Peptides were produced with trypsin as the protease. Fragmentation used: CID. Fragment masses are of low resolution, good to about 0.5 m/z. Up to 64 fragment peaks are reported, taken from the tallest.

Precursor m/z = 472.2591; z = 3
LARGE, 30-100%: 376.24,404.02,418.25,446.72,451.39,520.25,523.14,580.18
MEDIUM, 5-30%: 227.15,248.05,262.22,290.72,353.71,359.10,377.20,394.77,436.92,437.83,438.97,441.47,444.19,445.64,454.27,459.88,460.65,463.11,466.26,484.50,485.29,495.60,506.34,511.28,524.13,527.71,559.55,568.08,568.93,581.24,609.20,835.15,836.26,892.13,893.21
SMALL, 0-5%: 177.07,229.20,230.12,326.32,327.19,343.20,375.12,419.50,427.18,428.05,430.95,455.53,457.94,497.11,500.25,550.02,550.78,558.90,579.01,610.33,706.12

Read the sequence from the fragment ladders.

The precursor appears at m/z 472.2591 with charge 3+; its neutral mass is 1413.755 Da.

We read the y series from the C-terminus, starting from water plus a proton (19.018):
y1 376.24: +357.22 = K(+229.16)
y2 523.14: +146.90 = F
y3 580.18: +57.04 = G
Delta (MH+ - last y): 834.58 = a gap (residues unknown)

b series (read from the N-terminus; start 1.007, a proton):
b? 609.20: +608.19 = a gap (residues unknown)
b? 706.12: +96.92 = P
b? 835.15: +129.03 = E
b? 892.13: +56.98 = G
Remainder from the last b ion to MH+ minus water: 504.62 = perhaps F + K(+229.16), or K(+229.16) + M(+15.99) (order unknown)

What the steps support is [gap 608.19]PEGFK[TMT6plex]; they leave the rest open.

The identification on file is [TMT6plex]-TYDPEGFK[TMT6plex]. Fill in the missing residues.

[TMT6plex]-TYD weighs 608.301, for the gap of 608.19.
The peptide's calculated mass is 1413.755 Da.

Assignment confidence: 98%
Assignments:
376.24 → y1
523.14 → y2
262.22 → y2++
580.18 → y3
290.72 → y3++
404.02 → y5++
609.20 → b3
706.12 → b4
353.71 → b4++
835.15 → b5
418.25 → b5++
892.13 → b6
446.72 → b6++
520.25 → b7++
359.10 → y1-NH3
394.77 → y5-H2O++
511.28 → b7-H2O++
377.20 → y1 iso1
524.13 → y2 iso1
610.33 → b3 iso1
836.26 → b5 iso1
893.21 → b6 iso1